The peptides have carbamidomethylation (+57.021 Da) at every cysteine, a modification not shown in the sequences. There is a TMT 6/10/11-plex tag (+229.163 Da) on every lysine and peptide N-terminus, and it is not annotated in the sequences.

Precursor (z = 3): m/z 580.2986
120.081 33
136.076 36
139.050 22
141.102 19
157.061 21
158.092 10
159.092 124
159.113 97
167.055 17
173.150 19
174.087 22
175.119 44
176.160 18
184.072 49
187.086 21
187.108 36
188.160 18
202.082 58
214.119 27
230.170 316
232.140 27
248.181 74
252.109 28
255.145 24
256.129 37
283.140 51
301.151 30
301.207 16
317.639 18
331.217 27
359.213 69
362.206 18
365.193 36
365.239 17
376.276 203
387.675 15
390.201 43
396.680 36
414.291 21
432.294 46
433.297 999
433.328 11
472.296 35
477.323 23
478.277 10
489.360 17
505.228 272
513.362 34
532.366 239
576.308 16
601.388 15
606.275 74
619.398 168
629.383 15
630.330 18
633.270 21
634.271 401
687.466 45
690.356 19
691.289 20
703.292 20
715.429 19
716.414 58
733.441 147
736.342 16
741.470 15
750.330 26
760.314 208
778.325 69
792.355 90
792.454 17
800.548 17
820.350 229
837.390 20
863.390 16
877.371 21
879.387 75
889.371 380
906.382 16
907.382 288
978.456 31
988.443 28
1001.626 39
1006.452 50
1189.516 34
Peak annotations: {"y1": 376.276, "y2": 433.297, "y3": 532.366, "y4": 619.398, "y5": 733.441, "b1": 390.201, "b2": 505.228, "b3": 634.271, "b4": 820.350, "b5": 907.382, "b6": 1006.452, "y4-H2O": 601.388, "y5-H2O": 715.429, "y5-NH3": 716.414, "b5-H2O": 889.371, "b6-H2O": 988.443, "b8-H2O": 1189.516, "a1": 362.206, "a3": 606.275, "a4": 792.355, "a5": 879.387, "a6": 978.456, "internal SV-CO": 159.113, "internal NS-CO": 174.087, "internal NS-H2O": 184.072, "internal SV": 187.108, "internal NS": 202.082, "internal VN": 214.119, "internal SVN-H2O": 283.140, "internal SVN": 301.151, "imm(W)": 159.092, "cleaved tag": 230.170}
Putative peptide: CDEWSVNSVGK
Chance of being right: 0.99
Mods: only the fixed ones
Theoretical neutral mass: 1737.8762 Da
Share of listed intensity explained: 75%
Bonds covered: 10 of 10
Taxon: Homo sapiens

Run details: The analysed material came from Homo sapiens. Conditions of this sample: material: lung tissue; clinical group: never-smoker lung adenocarcinoma without EGFR or ALK alteration; extract: tryptic peptides, high-pH reversed-phase fraction, global proteome; fraction: 10. Peptides were produced with trypsin as the protease. These are HCD spectra acquired on Q Exactive.